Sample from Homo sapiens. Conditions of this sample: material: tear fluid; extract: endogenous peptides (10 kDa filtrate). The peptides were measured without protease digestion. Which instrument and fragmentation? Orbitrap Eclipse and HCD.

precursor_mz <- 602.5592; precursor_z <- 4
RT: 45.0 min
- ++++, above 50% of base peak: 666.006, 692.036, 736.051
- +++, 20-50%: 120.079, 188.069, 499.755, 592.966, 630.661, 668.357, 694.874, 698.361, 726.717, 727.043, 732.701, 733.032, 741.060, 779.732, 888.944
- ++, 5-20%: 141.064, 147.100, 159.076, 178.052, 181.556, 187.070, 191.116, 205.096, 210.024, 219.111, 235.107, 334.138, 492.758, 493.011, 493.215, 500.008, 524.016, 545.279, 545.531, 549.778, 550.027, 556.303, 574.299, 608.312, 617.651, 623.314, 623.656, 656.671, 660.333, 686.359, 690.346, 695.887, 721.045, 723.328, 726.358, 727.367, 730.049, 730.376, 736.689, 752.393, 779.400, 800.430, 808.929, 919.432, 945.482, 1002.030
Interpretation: ADFALLC[Carbamidomethyl]LDGKRKPVTEARSC[Carbamidomethyl] (near certain)
Modified residues: carbamidomethylation on C7 and carbamidomethylation on C21 | Intensity explained: 38% | Bond coverage: 11 of 20 | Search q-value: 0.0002
Assigned peaks: 120.079 -> F immonium; 159.076 -> a2; 187.070 -> b2; 334.138 -> b3; 493.215 -> y4; 592.966 -> y15+++; 630.661 -> y16+++; 668.357 -> y17+++; 686.359 -> y12-NH3++; 692.036 -> y18+++; 694.874 -> y12++; 741.060 -> y19+++; 752.393 -> y13++; 779.400 -> y20+++; 779.732 -> y20+++ M+1; 800.430 -> y14-NH3++; 808.929 -> y14++; 888.944 -> y15++; 919.432 -> y8; 945.482 -> y16++; 1002.030 -> y17++